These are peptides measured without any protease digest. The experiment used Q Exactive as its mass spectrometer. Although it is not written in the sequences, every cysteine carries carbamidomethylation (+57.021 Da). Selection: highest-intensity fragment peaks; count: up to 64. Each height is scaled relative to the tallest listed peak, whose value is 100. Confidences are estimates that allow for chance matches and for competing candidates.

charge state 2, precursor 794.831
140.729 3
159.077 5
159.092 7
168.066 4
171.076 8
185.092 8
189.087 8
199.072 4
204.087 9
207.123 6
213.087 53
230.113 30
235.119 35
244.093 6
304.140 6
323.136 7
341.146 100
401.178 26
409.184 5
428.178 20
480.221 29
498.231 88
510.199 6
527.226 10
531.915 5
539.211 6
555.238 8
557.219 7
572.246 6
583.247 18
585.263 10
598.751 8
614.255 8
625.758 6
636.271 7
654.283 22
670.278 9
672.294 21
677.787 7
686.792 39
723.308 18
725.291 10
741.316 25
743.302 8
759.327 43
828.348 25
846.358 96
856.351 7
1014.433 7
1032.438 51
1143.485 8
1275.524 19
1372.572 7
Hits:
1. ESPDQWSSSSPHSAS	0.99
Mods: none
Formula: C65H93N19O28
Theoretical neutral mass: 1587.6437 Da
Intensity explained: 82%
Cleavages seen: 9 of 14
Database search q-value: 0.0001
Protein's organism: Mus musculus
Stretches of unproven order: E1-S2, D4-Q5, H12-S15
Ion assignments:
* 401.178 = y4
* 498.231 = y5
* 585.263 = y6
* 672.294 = y7
* 759.327 = y8
* 846.358 = y9
* 1032.438 = y10
* 1275.524 = y12
* 1372.572 = y13
* 686.792 = y13++
* 557.219 = b5
* 743.302 = b6
* 159.077 = y2-H2O
* 480.221 = y5-H2O
* 654.283 = y7-H2O
* 741.316 = y8-H2O
* 828.348 = y9-H2O
* 1014.433 = y10-H2O
* 677.787 = y13-H2O++
* 199.072 = b2-H2O
* 539.211 = b5-H2O
* 725.291 = b6-H2O
* 189.087 = a2
* 185.092 = int(SP)
* 207.123 = int(PH-CO)
* 213.087 = int(PD)
* 235.119 = int(PH)
* 244.093 = int(DQ)
* 341.146 = int(PDQ)
* 409.184 = int(SSPH)
* 428.178 = int(SPDQ)
* 527.226 = int(PDQW)
* 614.255 = int(PDQWS)
* 159.092 = immonium W